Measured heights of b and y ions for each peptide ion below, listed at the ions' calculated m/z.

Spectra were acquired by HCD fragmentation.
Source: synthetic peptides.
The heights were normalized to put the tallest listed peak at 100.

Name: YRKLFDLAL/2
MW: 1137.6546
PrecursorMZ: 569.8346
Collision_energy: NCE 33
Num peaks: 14
132.102 38 y1
203.139 47 y2
316.223 2 y3
320.172 11 b2
354.713 6 b5++
412.227 51 b6++
431.250 2 y4
468.769 42 b7++
504.287 32 b8++
561.351 18 b4
708.419 30 b5
823.446 100 b6
936.530 34 b7
1007.567 23 b8

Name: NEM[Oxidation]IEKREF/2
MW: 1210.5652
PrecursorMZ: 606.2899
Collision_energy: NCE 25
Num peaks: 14
166.086 4 y1
244.093 41 b2
391.128 58 b3
451.230 43 y3
459.229 10 b7++
484.747 100 y7++
504.212 20 b4
523.750 47 b8++
549.268 66 y8++
579.325 82 y4
633.255 29 b5
708.367 70 y5
821.452 60 y6
968.487 42 y7

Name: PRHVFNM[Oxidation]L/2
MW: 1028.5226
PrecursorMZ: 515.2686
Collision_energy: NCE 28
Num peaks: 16
132.102 2 y1
254.161 17 b2
279.137 22 y2
319.182 2 b5++
376.204 45 b6++
391.220 7 b3
393.180 16 y3
449.721 100 b7++
490.288 44 b4
540.249 14 y4
637.357 36 b5
639.317 2 y5
751.400 28 b6
776.376 8 y6
898.435 19 b7
932.477 1 y7

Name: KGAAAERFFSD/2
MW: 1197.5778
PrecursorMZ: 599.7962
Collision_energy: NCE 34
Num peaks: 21
134.045 3 y1
186.124 6 b2
221.077 10 y2
257.161 7 b3
328.198 7 b4
342.693 3 b7++
368.145 2 y3
399.235 2 b5
416.227 2 b8++
489.761 8 b9++
528.278 2 b6
533.277 6 b10++
671.315 10 y5
684.379 2 b7
800.357 10 y6
831.447 1 b8
871.394 27 y7
942.432 30 y8
978.516 2 b9
1013.469 27 y9
1070.490 100 y10

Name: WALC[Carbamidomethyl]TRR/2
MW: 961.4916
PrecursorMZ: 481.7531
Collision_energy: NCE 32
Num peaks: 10
175.119 100 y1
258.124 86 b2
331.220 5 y2
353.195 45 y5++
371.208 16 b3
388.713 60 y6++
432.268 6 y3
705.382 43 y5
776.420 33 y6
788.387 39 b6

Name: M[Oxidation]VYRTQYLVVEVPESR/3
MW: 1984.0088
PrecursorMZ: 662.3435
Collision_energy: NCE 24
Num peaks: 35
175.119 1 y1
244.627 9 y4++
247.111 3 b2
262.151 8 y2
294.161 2 y5++
358.682 1 y6++
391.194 2 y3
398.195 12 b6++
408.217 13 y7++
457.751 6 y8++
479.726 66 b7++
488.246 100 y4
514.293 1 y9++
536.268 88 b8++
566.276 1 b4
585.802 80 b9++
587.315 55 y5
635.337 29 b10++
667.323 1 b5
699.858 25 b11++
716.357 82 y6
749.392 2 b12++
795.382 16 b6
815.426 81 y7
869.960 8 y14++
914.494 38 y8
919.494 1 y15++
958.445 28 b7
1027.578 4 y9
1071.529 36 b8
1170.598 26 b9
1190.642 1 y10
1269.666 3 b10
1398.709 2 b11
1497.777 1 b12

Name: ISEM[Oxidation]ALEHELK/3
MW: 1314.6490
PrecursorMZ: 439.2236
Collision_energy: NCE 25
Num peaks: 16
147.113 4 y1
201.123 6 b2
260.197 5 y2
389.239 2 y3
420.235 1 y7++
493.752 12 y8++
526.298 6 y4
528.737 2 b9++
548.238 2 b5
558.274 14 y9++
601.790 100 y10++
655.341 7 y5
768.425 5 y6
839.462 8 y7
986.498 3 y8
1056.467 2 b9

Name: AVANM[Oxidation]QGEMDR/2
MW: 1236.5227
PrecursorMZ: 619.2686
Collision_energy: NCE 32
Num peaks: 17
171.113 79 b2
175.119 30 y1
242.150 17 b3
290.146 20 y2
356.193 8 b4
421.186 31 y3
441.676 29 y7++
498.697 24 y8++
503.228 7 b5
534.216 28 y9++
550.229 16 y4
583.750 7 y10++
607.250 100 y5
735.309 68 y6
882.344 39 y7
996.387 39 y8
1067.424 67 y9

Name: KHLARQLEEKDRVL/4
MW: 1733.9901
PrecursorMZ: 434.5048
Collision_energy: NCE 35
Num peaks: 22
132.102 4 y1
231.170 1 y2
266.161 3 b2
315.700 5 y5++
367.725 2 b6++
380.222 8 y6++
387.271 13 y3
424.267 4 b7++
452.925 6 y11+++
488.788 7 b8++
490.619 19 y12+++
501.285 2 y8++
502.298 37 y4
535.306 1 b13+++
536.306 100 y13+++
553.309 3 b9++
630.393 11 y5
643.365 2 y10++
678.883 33 y11++
735.425 28 y12++
759.436 7 y6
888.479 3 y7

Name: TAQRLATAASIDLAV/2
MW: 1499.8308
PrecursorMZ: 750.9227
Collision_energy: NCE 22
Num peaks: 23
189.123 7 y2
302.207 4 y3
417.234 5 y4
442.751 2 b9++
486.267 7 b10++
530.318 2 y5
542.809 4 b11++
570.336 3 b5
600.323 100 b12++
617.350 5 y6
641.373 11 b6
656.865 59 b13++
688.388 3 y7
692.383 44 b14++
742.421 9 b7
759.425 1 y8
813.458 11 b8
860.472 2 y9
884.495 19 b9
971.527 6 b10
1084.611 12 b11
1199.638 15 b12
1312.722 4 b13